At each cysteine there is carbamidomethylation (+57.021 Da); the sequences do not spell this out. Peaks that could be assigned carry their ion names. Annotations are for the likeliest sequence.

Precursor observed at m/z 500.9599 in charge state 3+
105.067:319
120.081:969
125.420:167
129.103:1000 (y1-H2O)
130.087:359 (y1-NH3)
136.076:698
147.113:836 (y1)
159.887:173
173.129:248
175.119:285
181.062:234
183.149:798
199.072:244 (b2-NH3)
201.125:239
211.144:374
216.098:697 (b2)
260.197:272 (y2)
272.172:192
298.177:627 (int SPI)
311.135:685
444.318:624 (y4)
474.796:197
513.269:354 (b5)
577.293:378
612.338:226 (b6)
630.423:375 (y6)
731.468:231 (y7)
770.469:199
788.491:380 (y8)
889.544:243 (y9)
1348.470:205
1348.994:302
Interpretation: SQSPIVTGTSVIAIK
Confidence: very strong
Other possibilities: none
Modified residues: none
Bonds covered: 9 of 14
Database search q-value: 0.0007
Protein: Proteasome subunit beta (BJF96_g2146, A0A2J8CBR0)
Protein's organism: Verticillium dahliae
Observed mass: 1499.858 Da
Order taken from the database: S1-Q2, S3-I5, S10-V11, I12-A13

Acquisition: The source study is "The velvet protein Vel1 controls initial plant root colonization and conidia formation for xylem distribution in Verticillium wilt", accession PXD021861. Organism: Verticillium dahliae JR2. Sample conditions: strain: JR2; material: mycelium; medium: potato dextrose medium; time: 72 h growth; extract: GFP-Trap affinity pull-down. Enzymatic digestion was performed using trypsin. MS used: Q Exactive HF. Fragment peaks have been charge-reduced to 1+ wherever their charge could be determined.